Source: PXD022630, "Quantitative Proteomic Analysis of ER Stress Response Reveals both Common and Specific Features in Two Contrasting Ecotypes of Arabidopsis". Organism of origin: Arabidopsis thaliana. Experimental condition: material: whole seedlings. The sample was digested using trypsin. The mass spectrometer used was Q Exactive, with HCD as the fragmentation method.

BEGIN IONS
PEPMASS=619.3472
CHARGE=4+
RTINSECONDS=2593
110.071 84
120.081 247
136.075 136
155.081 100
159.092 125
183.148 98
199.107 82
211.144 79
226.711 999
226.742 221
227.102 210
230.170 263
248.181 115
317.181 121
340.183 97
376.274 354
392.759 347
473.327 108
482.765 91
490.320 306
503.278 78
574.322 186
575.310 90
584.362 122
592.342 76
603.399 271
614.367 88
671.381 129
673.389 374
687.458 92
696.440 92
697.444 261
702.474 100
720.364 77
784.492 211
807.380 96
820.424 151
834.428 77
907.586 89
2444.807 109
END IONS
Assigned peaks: y1 +K(+229.16) 376.274, y2 +N 490.320, y3 +I 603.399, y4 +V 702.474, b2 +(+229.16)-LC(+57.02) 503.278, b3 +A 574.322, b4 +V 673.389, b5 +M(+15.99) 820.424, internal PEL 340.183, whole tag 230.170
Leading candidate: (+229.16)-LC(+57.02)AVM(+15.99)LDTVGPELQVINK(+229.16) [0.90]
Modifications: a TMT 6/10/11-plex tag on the N-terminus, carbamidomethylation on C2, oxidation on M5 and a TMT 6/10/11-plex tag on K18 | Formula: C103[13C]8H190N24[15N]2O32S2 | Theoretical neutral mass: 2473.3690 Da | Explained intensity: 31% | Bond coverage: 8 of 17 | Precursor neutral mass: 2473.360 Da | Order not fixed by the main ion series: L1-C2, L6-Q14